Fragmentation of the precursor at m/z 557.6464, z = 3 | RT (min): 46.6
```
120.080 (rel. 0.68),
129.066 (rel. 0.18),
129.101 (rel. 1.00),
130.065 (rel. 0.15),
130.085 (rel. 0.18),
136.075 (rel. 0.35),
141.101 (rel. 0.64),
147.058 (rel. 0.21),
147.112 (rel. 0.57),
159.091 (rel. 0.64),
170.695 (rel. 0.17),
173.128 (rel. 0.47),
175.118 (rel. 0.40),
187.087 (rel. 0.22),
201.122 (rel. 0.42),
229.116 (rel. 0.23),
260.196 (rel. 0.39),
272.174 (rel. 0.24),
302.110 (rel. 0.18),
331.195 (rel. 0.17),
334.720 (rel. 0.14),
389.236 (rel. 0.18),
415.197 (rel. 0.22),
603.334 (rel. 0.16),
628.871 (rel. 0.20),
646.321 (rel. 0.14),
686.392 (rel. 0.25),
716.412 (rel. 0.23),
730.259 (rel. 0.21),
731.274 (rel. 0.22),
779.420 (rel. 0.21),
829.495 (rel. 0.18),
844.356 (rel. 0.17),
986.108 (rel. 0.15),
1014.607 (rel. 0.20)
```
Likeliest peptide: IWDLEGKIIVDELK (confident)
Modified residues: none | Chemical formula: C78H127N17O23 | Calculated mass: 1669.9291 Da | Error: -7.0 ppm | Intensity explained: 47% | Cleavages seen: 10 of 13 | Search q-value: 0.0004 | From protein: Small ribosomal subunit protein RACK1 (RACK1, P63244) | Organism: Homo sapiens | Residues the ladder does not order: L4-E5, G6-K7, V10-D11
Annotated peaks:
y1-H2O: 129.101
y1-NH3: 130.085
y1: 147.112
imm W: 159.091
y2: 260.196
a2: 272.174
y3: 389.236
b3: 415.197
y5: 603.334
y11^2: 628.871
y12^2: 686.392
y6: 716.412
y13^2: 779.420
y7: 829.495
y9: 1014.607

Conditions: Sample organism: Homo sapiens. Experimental condition: strain: A549; material: cell lysate immunoprecipitate; extract: anti-FLAG immunoprecipitation. The enzyme used for digestion was trypsin. MS2 spectra: HCD, acquired on Orbitrap Exploris 480.